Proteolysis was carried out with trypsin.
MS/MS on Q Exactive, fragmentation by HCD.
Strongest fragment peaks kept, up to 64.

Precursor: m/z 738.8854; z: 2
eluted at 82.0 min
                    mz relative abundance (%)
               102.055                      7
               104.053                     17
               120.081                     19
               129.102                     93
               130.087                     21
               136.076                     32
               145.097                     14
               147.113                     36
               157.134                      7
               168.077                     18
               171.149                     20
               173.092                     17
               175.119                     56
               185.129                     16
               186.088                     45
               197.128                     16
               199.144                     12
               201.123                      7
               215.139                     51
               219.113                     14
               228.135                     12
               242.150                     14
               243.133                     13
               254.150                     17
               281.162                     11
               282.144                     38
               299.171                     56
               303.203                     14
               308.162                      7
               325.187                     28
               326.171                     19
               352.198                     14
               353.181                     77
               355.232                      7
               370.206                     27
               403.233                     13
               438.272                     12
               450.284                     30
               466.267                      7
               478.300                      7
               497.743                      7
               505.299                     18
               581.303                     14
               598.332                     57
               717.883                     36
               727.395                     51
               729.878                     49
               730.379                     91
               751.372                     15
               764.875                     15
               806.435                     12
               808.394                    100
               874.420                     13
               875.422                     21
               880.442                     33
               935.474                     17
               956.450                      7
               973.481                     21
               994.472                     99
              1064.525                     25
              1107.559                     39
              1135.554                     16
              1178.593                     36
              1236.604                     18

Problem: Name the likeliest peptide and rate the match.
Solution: QGIALWGGEDFKR
Estimated confidence: firm

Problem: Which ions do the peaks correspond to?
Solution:
ion	m/z
imm. E	102.06
imm. F	120.08
int. IA-CO	157.13
b2-H2O+	168.08
y1+	175.12
int. IA	185.13
b2+	186.09
int. GIA	242.15
b3-H2O+	281.16
b3-NH3+	282.14
b3+	299.17
b4-H2O+	352.20
b4-NH3+	353.18
int. GIAL	355.23
b4+	370.21
y3+	450.28
b5-NH3+	466.27
y8++	497.74
parent-H2O++	729.88
parent-NH3++	730.38
y6+	751.37
y7+	808.39
y8+	994.47
y9+	1107.56
y10+	1178.59